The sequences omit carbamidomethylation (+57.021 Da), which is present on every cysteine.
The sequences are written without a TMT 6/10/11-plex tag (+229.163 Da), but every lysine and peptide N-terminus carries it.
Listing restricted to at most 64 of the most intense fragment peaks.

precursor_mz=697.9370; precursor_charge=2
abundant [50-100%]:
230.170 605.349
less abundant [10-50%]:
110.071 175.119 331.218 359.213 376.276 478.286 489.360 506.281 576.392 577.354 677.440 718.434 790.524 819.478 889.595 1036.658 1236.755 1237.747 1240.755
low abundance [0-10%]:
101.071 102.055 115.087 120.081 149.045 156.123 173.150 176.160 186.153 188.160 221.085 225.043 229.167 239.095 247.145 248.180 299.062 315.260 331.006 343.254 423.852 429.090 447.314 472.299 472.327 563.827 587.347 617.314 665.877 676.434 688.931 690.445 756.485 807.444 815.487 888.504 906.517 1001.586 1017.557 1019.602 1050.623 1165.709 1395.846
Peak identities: 230.17 = cleaved tag | 605.35 = b3 | 376.28 = y1 | 359.21 = b1 | 506.28 = b2 | 677.44 = y4 | 790.52 = y5 | 718.43 = b4 | 331.22 = a1 | 576.39 = y3 | 489.36 = y2 | 478.29 = a2 | 577.35 = a3 | 819.48 = b5 | 1036.66 = y7 | 889.60 = y6 | 102.06 = imm. E | 906.52 = b6 | 1001.59 = b7-H2O | 888.50 = b6-H2O | 688.93 = p-H2O++ | 1019.60 = b7 | 120.08 = imm. F | 247.15 = int FV
Rank 1: EFVITSLK
Estimated probability: 99%
Modified residues: only the fixed ones; Formula: C60[13C]8H113N11[15N]2O17; Bond coverage: 7 of 7; Protein's organism: Rattus norvegicus; Precursor neutral mass: 1393.859 Da; Order not shown by the fragments: none

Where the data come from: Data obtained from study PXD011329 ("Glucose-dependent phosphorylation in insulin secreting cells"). Sample organism: Rattus norvegicus. The sample: strain: INS-1E; material: cell lysate; medium: Krebs-Ringer bicarbonate HEPES buffer; multiplexed conditions: high glucose 16.7 mM and low glucose 2.5 mM at 5, 30 and 60 min. The enzyme used for digestion was trypsin. The data come from LTQ Orbitrap Elite.